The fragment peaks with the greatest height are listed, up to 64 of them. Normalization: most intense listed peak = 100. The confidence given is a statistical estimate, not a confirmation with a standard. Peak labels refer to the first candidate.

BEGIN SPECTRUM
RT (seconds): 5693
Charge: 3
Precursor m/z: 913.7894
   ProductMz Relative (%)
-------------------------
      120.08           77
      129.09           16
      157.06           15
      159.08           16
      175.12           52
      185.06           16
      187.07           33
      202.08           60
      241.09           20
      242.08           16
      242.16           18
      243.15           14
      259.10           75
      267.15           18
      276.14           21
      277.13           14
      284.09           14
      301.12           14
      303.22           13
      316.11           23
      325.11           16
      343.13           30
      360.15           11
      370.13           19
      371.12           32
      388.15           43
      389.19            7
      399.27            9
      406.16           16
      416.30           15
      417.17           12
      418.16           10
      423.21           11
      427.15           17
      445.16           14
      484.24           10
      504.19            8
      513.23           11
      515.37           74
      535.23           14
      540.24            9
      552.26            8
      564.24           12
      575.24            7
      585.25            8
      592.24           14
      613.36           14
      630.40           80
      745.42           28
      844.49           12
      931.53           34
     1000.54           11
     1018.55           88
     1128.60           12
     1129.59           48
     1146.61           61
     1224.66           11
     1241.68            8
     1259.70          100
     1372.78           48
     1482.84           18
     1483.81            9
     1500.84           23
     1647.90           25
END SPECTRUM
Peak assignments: 175.12 [y_1]; 303.22 [y_2]; 416.30 [y_3]; 515.37 [y_4]; 630.40 [y_5]; 745.42 [y_6]; 844.49 [y_7]; 931.53 [y_8]; 1018.55 [y_9]; 1146.61 [y_10]; 1259.70 [y_11]; 1372.78 [y_12]; 1500.84 [y_13]; 1647.90 [y_14]; 202.08 [b_2]; 259.10 [b_3]; 388.15 [b_4]; 399.27 [y_3-17]; 613.36 [y_5-17]; 1000.54 [y_9-18]; 1128.60 [y_10-18]; 1129.59 [y_10-17]; 1241.68 [y_11-18]; 1482.84 [y_13-18]; 1483.81 [y_13-17]; 185.06 [b_2-17]; 241.09 [b_3-18]; 242.08 [b_3-17]; 370.13 [b_4-18]; 371.12 [b_4-17]; 540.24 [b_6-18]; 360.15 [a_4]; 187.07 [int GE]; 276.14 [int FQ]; 301.12 [int NGE]; 316.11 [int GEE]; 406.16 [int EEF]; 120.08 [immonium F]
Candidates:
- SNGEIGEEEFFQILQSSVDDVIKR, probability 0.99
Mods: none; Molecular formula: C119H187N31O43; Calculated monoisotopic mass: 2738.3399 Da; Precursor error: +2.4 ppm; Bonds covered: 17 of 23; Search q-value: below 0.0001; Protein match: Methionine synthase II (Cobalamin-independent) (Cgl2129, Q8NNQ9); Protein positions: 28-51; Organism: Corynebacterium glutamicum; Order taken from the database: S1-N2, I5-F10

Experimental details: Source organism: Corynebacterium glutamicum ATCC 13032. Sample details: strain: ATCC 13032; genotype: wild type; material: cells; medium: glucose minimal medium; time: late exponential phase; treatment: regular iron; dose: 36 µM iron. The sample was digested using trypsin. Instrument used: TripleTOF 6600.